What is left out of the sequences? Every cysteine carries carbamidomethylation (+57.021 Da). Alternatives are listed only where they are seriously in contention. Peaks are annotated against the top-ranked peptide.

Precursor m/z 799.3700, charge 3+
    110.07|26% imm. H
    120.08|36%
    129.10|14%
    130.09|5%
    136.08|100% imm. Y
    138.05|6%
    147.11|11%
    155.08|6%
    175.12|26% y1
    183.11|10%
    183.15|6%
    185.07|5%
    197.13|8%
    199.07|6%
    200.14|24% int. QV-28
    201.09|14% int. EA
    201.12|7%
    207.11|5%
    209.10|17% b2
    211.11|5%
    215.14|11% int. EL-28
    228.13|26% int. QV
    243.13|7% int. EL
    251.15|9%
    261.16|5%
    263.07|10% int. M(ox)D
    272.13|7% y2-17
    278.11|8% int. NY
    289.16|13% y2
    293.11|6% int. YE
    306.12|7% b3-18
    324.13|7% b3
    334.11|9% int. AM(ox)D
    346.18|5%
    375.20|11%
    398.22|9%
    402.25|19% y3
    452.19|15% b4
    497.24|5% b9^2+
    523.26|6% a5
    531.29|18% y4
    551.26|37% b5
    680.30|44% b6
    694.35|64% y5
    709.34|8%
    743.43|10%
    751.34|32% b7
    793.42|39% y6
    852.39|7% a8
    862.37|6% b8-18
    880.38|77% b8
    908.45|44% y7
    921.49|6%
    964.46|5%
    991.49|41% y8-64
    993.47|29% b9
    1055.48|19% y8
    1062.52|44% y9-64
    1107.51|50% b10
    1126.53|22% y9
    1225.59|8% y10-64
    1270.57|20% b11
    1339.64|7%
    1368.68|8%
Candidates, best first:
#1 HADQVEAELNYAM(ox)DVYELNR (prob. 90%)
Modifications: oxidation on M13 | Molecular formula: C102H154N28O37S | Precursor mass error: +5.5 ppm | Matched intensity: 82% | Bonds covered: 18 of 19 | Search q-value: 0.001 | Observed mass: 2395.088 Da | Specificity: one end was not made by the enzyme | Residues the ladder does not order: H1-A2

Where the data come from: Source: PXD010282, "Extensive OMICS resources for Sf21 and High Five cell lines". Organisms in this study: Spodoptera frugiperda and Trichoplusia ni. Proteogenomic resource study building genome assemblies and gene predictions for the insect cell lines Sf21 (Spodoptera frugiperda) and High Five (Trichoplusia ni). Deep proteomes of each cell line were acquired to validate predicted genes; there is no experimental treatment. Sample details: strain: Sf21; material: cells; extract: tryptic peptides, high pH reversed-phase prefractionated; method: MaxQuant Andromeda peak list, HCD FTMS. Digest: trypsin. Fragments with a clear isotope pattern were recalculated as singly charged ions.